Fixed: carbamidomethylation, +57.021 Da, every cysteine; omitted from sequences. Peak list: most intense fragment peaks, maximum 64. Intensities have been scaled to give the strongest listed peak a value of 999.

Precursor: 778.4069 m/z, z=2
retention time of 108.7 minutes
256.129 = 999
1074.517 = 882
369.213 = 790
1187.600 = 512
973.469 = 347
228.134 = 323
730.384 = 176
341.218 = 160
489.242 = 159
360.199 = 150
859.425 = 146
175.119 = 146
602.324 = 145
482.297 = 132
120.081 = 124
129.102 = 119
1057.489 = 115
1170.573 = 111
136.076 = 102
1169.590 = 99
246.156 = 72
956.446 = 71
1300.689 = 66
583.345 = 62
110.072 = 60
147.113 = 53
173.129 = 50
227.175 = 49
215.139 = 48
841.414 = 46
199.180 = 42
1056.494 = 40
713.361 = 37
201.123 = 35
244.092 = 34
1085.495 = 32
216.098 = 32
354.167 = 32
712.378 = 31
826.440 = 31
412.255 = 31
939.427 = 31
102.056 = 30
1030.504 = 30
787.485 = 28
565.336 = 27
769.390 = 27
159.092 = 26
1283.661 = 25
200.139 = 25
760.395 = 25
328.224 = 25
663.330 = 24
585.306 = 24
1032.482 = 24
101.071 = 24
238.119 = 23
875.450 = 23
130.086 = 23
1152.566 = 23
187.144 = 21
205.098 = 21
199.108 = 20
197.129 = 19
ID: (+27.99)-NILLTNEQLENAR
Confidence in the match: 90%
Could also be: none found
Mods: formylation on the N-terminus
Molecular formula: C65H110N20O24
Calculated mass: 1554.8002 Da
Matched intensity: 85%
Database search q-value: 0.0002
Source protein: Sideroflexin-1 (Sfxn1, Q99JR1)
Neutral mass: 1554.799 Da
Stretches of unproven order: N1-I2
Peak assignments:
256.129 = 999 b2+
1074.517 = 882 y9+
369.213 = 790 b3+
1187.600 = 512 y10+
973.469 = 347 y8+
228.134 = 323 a2+
730.384 = 176 y6+
341.218 = 160 a3+
489.242 = 159 y4+
360.199 = 150 y3+
859.425 = 146 y7+
175.119 = 146 y1+
602.324 = 145 y5+
482.297 = 132 b4+
120.081 = 124 ?
129.102 = 119 ?
1057.489 = 115 y9-NH3+
1170.573 = 111 y10-NH3+
136.076 = 102 ?
1169.590 = 99 y10-H2O+
246.156 = 72 y2+
956.446 = 71 y8-NH3+
1300.689 = 66 y11+
583.345 = 62 b5+
110.072 = 60 ?
147.113 = 53 ?
173.129 = 50 ?
227.175 = 49 IL internal
215.139 = 48 LT internal
841.414 = 46 y7-H2O+
199.180 = 42 IL-CO internal
1056.494 = 40 ?
713.361 = 37 y6-NH3+
201.123 = 35 ?
244.092 = 34 NE internal
1085.495 = 32 ?
216.098 = 32 TN internal
354.167 = 32 ?
712.378 = 31 y6-H2O+
826.440 = 31 ?
412.255 = 31 ?
939.427 = 31 ?
102.056 = 30 immonium E
1030.504 = 30 ?
787.485 = 28 ?
565.336 = 27 b5-H2O+
769.390 = 27 ?
159.092 = 26 ?
1283.661 = 25 y11-NH3+
200.139 = 25 ?
760.395 = 25 ?
328.224 = 25 LLT internal
663.330 = 24 ?
585.306 = 24 ?
1032.482 = 24 ?
101.071 = 24 immonium Q
238.119 = 23 b2-H2O+
875.450 = 23 ?
130.086 = 23 ?
1152.566 = 23 ?
187.144 = 21 LT-CO internal
205.098 = 21 ?
199.108 = 20 ?
197.129 = 19 LT-H2O internal

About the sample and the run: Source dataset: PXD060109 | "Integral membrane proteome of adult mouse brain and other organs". Species of origin: Mus musculus. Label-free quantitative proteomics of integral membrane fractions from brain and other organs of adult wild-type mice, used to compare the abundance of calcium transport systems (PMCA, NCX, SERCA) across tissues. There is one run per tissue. Proteins were proteolysed with trypsin.